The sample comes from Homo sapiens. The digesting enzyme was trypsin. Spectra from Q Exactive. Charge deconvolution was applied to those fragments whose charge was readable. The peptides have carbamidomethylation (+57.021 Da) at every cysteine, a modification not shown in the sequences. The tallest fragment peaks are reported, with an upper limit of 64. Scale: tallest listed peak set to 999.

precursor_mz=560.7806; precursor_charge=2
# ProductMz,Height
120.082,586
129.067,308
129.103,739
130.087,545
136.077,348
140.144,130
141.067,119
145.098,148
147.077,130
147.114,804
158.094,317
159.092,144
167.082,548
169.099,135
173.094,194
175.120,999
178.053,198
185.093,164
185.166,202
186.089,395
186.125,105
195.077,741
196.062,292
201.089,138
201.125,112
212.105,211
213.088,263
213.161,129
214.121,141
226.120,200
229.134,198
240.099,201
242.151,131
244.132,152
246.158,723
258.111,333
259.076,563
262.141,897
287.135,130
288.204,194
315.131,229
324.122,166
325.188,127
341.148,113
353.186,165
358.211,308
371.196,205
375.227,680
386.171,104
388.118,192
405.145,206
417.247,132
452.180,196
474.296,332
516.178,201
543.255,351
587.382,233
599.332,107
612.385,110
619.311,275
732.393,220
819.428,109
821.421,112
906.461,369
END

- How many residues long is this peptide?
  The peptide has 9 residues.

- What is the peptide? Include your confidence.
  EM(+15.99)EQLVLDK - near certain

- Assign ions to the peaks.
  y(2) at 262.141, y(1) at 147.114, y(1)-H2O at 129.103, y(3) at 375.227, b(2)-H2O at 259.076, y(1)-NH3 at 130.087, y(4) at 474.296, b(2)-CH4SO at 213.088, y(5) at 587.382, int(M(+15.99)EQ) at 405.145, int(EQL) at 371.196, b(4)-H2O at 516.178, b(3)-H2O at 388.118, int(EQL-H2O) at 353.186, y(2)-H2O at 244.132

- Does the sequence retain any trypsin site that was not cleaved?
  It has none.

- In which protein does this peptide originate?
  Synapse-associated protein 1 (SYAP1, Q96A49), residues 293 to 301.

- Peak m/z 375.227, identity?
  mz=375.227; ion=y(3); description=the last 3 residues (LDK), charge 1+

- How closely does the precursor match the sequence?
  theoretical_mz=560.7814; error=-1.4 ppm.